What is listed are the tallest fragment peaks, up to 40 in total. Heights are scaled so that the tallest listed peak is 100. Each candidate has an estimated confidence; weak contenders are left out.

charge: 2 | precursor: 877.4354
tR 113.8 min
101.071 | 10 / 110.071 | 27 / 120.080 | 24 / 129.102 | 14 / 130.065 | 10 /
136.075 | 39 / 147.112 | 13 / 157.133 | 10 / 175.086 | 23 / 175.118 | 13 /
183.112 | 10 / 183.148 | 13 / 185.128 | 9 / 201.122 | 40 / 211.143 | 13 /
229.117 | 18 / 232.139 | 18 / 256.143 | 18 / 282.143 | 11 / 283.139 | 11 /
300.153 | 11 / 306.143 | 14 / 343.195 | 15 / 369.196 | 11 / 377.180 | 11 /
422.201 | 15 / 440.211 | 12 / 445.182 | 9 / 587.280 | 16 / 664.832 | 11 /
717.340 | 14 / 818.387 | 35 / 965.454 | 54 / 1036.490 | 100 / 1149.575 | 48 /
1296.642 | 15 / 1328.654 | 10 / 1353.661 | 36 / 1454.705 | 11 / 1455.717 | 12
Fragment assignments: y1 +R 175.12 | y2 +G 232.14 | y3 +H 369.20 | y6 +NSF 717.34 | y7 +T 818.39 | y8 +F 965.45 | y9 +A 1036.49 | y10 +I 1149.58 | y11 +F 1296.64 | y12 +G 1353.66 | y13 +T 1454.71 | b2 +EV 229.12 | b3 +A 300.15 | b3-H2O 282.14 | b5-H2O 440.21 | b6-H2O 587.28 | a2 201.12 | internal IA-CO 157.13 | internal IA 185.13 | internal TGF 306.14 | internal ATGF 377.18 | Imm-H 110.07 | Imm-F 120.08 | y13+i 1455.72
Match: EVATGFIAFTNSFHGR
Conf.: 99%
Other candidates: none
Modifications: none; Precursor mass error: -1.2 ppm; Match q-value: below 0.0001

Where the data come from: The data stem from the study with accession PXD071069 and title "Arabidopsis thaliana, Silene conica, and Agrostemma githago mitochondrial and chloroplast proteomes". Digestion protease: trypsin. The instrument was Q Exactive HF, and the fragmentation method was HCD.